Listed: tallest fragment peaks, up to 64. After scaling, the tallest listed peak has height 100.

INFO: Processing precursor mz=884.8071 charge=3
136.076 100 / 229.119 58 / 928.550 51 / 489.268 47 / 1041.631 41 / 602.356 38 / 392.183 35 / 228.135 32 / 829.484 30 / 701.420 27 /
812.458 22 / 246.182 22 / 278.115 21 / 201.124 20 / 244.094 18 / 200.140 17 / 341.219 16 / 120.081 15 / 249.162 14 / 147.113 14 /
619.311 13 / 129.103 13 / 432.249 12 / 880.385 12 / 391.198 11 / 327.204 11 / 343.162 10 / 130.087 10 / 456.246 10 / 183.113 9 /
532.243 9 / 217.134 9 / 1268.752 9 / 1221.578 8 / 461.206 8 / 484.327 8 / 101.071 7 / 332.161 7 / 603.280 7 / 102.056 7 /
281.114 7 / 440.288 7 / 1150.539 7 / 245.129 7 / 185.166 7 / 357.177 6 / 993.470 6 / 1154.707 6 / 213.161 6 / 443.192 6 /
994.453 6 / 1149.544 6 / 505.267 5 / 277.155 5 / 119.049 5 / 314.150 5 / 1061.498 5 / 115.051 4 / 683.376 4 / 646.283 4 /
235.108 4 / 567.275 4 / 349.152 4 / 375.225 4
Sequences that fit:
  VEYINPFSEAAYNILVQVLGGEVK [0.99]
PTMs: none; Elemental formula: C123H190N28O37; Theoretical neutral mass: 2651.3847 Da; Precursor mass error: +5.6 ppm; Cleavages seen: 17 of 23; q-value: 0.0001; From protein: Chemotaxis phosphatase CheX-like domain-containing protein (HMPREF9195_02114, A0AA87NPF9); Location: 3-26; Stretches of unproven order: V1-E2, P6-A10, N13-I14
Peak identities: 136.076 -> imm. Y, 229.119 -> b2, 928.550 -> y9, 489.268 -> y5, 1041.631 -> y10, 602.356 -> y6, 392.183 -> b3, 228.135 -> internal IN, 829.484 -> y8, 701.420 -> y7, 812.458 -> y8-NH3, 246.182 -> y2, 278.115 -> internal YN, 201.124 -> a2, 244.094 -> internal GGE, 200.140 -> internal IN-CO, 341.219 -> internal NIL, 120.081 -> imm. F, 249.162 -> internal YI-CO, 147.113 -> y1, 619.311 -> b5, 129.103 -> y1-H2O, 432.249 -> y4, 391.198 -> internal YIN, 327.204 -> internal VQV, 343.162 -> internal GGEV, 130.087 -> y1-NH3, 532.243 -> internal PFSEA, 217.134 -> internal PF-CO, 1268.752 -> y12, 1221.578 -> b11, 461.206 -> internal PFSE, 101.071 -> imm. Q, 332.161 -> internal PFS, 603.280 -> internal PFSEAA, 102.056 -> imm. E, 440.288 -> internal NILV, 1150.539 -> b10, 245.129 -> internal PF, 185.166 -> internal LV-CO, 357.177 -> internal LGGE, 213.161 -> internal LV, 505.267 -> b4, 277.155 -> internal YI, 314.150 -> internal PFS-H2O, 1061.498 -> b9-H2O, 115.051 -> internal GG, 235.108 -> internal FS, 349.152 -> internal AYN, 375.225 -> y3

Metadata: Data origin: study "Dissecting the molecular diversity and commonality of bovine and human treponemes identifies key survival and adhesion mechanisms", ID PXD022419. Recorded for this sample: organism: Treponema sp. T19; material: cell pellet. Peptides were generated by digestion with trypsin. Instrument used: Q Exactive.